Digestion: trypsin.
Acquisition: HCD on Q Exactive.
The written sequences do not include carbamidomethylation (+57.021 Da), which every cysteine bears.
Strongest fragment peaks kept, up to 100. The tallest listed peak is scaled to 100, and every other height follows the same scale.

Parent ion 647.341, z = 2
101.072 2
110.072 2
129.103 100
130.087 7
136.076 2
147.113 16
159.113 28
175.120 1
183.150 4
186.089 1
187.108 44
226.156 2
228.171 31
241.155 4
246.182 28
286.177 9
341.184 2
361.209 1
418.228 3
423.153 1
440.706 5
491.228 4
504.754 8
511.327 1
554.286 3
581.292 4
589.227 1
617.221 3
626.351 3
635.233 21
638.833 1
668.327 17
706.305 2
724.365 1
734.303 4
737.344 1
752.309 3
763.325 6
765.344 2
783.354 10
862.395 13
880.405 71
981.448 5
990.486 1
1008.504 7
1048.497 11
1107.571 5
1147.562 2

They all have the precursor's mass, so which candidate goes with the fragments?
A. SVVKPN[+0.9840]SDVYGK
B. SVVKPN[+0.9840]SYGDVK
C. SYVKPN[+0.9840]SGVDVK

The answer is B. The number of matched b and y ions is 15 for A, 19 for B and 5 for C.

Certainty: high, 99%
Peak assignments:
m/z 129.103: y1-H2O
m/z 130.087: y1-NH3
m/z 136.076: Imm-Y
m/z 147.113: y1
m/z 159.113: a2
m/z 187.108: b2
m/z 226.156: KP internal
m/z 228.171: y2-H2O
m/z 246.182: y2
m/z 286.177: b3
m/z 341.184: KPN[+0.9840] internal
m/z 361.209: y3
m/z 418.228: y4
m/z 423.153: N[+0.9840]SYG internal
m/z 440.706: y8(2+)
m/z 504.754: y9(2+)
m/z 511.327: b5
m/z 554.286: y10(2+)
m/z 581.292: y5
m/z 626.351: b6
m/z 635.233: PN[+0.9840]SYGD internal
m/z 668.327: y6
m/z 765.344: y7-H2O
m/z 783.354: y7
m/z 862.395: y8-H2O
m/z 880.405: y8
m/z 990.486: y9-H2O
m/z 1008.504: y9
m/z 1048.497: b10
m/z 1107.571: y10
m/z 1147.562: b11